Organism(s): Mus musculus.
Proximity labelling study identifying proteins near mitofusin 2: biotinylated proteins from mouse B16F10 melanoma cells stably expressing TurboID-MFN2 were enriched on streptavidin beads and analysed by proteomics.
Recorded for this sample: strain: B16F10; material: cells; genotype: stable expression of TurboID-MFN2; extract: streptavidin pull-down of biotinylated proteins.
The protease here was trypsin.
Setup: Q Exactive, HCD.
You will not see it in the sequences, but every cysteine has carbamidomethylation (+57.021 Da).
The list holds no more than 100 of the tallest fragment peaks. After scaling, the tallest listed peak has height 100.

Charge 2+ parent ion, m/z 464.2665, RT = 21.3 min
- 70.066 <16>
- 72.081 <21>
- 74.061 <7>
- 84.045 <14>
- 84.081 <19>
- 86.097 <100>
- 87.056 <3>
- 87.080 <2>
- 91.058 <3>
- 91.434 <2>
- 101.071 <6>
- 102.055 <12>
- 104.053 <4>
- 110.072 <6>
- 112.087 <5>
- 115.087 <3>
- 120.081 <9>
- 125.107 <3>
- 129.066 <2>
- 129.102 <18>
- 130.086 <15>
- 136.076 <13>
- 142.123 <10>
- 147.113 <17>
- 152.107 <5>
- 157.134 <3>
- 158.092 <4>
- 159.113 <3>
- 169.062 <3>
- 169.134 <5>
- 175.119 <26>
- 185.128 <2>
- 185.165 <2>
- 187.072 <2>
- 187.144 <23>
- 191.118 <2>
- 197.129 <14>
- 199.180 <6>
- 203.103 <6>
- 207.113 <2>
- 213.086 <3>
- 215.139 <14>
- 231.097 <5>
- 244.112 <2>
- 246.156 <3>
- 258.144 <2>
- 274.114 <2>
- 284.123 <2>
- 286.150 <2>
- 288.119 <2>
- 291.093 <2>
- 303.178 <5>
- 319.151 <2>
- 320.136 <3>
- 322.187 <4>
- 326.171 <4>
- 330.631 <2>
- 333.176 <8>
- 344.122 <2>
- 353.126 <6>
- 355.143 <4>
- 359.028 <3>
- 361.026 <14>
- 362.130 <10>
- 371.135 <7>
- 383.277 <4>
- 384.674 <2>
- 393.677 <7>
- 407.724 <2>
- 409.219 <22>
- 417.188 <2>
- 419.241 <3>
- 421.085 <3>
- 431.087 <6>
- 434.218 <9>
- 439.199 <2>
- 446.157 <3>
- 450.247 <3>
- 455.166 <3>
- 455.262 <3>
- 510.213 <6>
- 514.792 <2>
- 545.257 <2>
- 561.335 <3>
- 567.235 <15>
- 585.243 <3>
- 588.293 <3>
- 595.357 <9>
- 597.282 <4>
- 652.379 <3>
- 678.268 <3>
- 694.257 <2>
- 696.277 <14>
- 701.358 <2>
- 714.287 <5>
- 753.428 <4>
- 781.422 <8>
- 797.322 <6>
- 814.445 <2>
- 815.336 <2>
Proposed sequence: LIRPDGEK
ID confidence: 0.80
Not ruled out: none of these (0.20)
Measured neutral mass: 926.518 Da
Explained peaks:
m/z 147.113: y1+
m/z 333.176: y3+
m/z 545.257: y5+
m/z 701.358: y6+
m/z 814.445: y7+
m/z 407.724: y7++
m/z 383.277: b3+
m/z 595.357: b5+
m/z 652.379: b6+
m/z 781.422: b7+
m/z 129.102: y1-H2O+
m/z 130.086: y1-NH3+
m/z 258.144: y2-H2O+
m/z 199.180: a2+
m/z 753.428: a7+
m/z 455.262: precursor-H2O++
m/z 70.066: P immonium
m/z 84.045: E-H2O immonium
m/z 84.081: K-NH3 immonium
m/z 86.097: L/I immonium
m/z 102.055: E immonium
m/z 112.087: R-NH3 immonium